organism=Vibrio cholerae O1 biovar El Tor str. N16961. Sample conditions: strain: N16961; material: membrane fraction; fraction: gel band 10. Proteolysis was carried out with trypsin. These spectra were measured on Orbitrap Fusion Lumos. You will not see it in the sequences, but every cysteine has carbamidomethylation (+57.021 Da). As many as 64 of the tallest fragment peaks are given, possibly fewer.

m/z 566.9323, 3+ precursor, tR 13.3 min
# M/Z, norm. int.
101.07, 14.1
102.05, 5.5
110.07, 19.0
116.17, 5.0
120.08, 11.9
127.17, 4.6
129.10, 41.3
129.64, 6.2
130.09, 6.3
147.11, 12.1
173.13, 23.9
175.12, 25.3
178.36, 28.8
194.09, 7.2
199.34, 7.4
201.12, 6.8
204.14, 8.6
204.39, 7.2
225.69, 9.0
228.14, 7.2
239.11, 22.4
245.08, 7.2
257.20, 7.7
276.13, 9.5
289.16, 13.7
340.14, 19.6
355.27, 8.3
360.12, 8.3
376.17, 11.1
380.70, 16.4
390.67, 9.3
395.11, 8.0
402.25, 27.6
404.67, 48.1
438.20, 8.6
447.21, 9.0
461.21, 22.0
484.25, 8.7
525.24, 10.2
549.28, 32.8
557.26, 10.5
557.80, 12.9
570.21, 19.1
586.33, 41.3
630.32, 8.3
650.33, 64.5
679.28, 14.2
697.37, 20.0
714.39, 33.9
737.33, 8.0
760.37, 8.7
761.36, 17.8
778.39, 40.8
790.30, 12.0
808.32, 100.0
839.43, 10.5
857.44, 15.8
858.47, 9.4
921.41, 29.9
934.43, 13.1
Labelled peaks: 175.12 y1 +R; 289.16 y2 +N; 402.25 y3 +I; 549.28 y4 +M(ox); 650.33 y5 +T; 778.39 y6 +Q; 239.11 b2 +TH; 376.17 b3 +H; 679.28 b6 +STD; 340.14 b6 2+; 808.32 b7 +E; 404.67 b7 2+; 921.41 b8 +I; 461.21 b8 2+; 525.24 b9 2+ +Q; 586.33 y5-CH4SO; 714.39 y6-CH4SO; 760.37 y6-H2O; 761.36 y6-NH3; 380.70 y6-H2O 2+; 245.08 int. DE; 101.07 immonium Q; 102.05 immonium E; 110.07 immonium H
Suggested sequence: THHSTDEIQTM(ox)INR, probability 0.99
Modified residues: oxidation on M11
Molecular formula: C68H111N23O26S
Mass error: -2.4 ppm
Protein: Methyl-accepting chemotaxis protein (VC_1248, Q9KSK8)
Organism: Vibrio cholerae
Neutral mass: 1697.775 Da